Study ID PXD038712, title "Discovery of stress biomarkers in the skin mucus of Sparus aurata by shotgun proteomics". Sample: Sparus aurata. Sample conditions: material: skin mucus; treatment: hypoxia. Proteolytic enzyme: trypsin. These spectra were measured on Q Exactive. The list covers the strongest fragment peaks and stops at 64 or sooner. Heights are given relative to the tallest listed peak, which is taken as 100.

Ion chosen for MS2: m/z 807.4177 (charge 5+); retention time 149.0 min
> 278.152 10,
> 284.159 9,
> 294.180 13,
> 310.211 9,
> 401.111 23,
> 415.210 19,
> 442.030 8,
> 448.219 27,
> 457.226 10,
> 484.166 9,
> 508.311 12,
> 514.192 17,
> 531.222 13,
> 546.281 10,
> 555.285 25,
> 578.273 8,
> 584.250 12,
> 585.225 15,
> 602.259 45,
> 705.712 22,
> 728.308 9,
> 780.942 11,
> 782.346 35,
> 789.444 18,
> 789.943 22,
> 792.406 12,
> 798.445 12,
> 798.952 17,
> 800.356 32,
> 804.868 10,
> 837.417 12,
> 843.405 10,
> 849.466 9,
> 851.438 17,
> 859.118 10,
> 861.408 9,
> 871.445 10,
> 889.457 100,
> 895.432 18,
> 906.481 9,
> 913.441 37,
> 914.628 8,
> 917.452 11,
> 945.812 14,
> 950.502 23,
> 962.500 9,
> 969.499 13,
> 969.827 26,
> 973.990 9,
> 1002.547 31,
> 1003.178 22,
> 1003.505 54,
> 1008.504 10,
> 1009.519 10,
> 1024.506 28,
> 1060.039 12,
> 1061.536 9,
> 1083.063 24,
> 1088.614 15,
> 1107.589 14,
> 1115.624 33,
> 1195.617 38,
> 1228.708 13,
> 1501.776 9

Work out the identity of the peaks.
278.152 [y_2 +MK] | 415.210 [y_3 +H] | 578.273 [y_4 +Y] | 792.406 [y_6 +TL] | 889.457 [y_7 +P] | 1002.547 [y_8 +I] | 1115.624 [y_9 +L] | 1228.708 [y_10 +L] | 906.481 [y_15++] | 1083.063 [y_18++ +PQQ] | 1195.617 [y_20++ +PQ] | 859.118 [y_22+++ +GK] | 945.812 [y_24+++ +ME] | 969.499 [y_25+++ +A] | 1003.178 [y_26+++ +T] | 531.222 [b_4] | 602.259 [b_5 +A] | 800.356 [b_7 +PT] | 913.441 [b_8 +L] | 871.445 [y_7-H2O] | 401.111 [b_3-NH3] | 514.192 [b_4-NH3] | 584.250 [b_5-H2O] | 782.346 [b_7-H2O] | 895.432 [b_8-H2O] | 969.827 [y_25+++ isotope] | 1003.505 [y_26+++ isotope]

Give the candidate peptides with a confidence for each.
QC[Carbamidomethyl]ELAPTLLTAMEGKPQPQQDSLMHLLIPTLYHMK
Certainty: 99%

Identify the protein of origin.
Ecm29 proteasome adaptor and scaffold (ECPAS, A0A671YEI5), residues 109 to 143.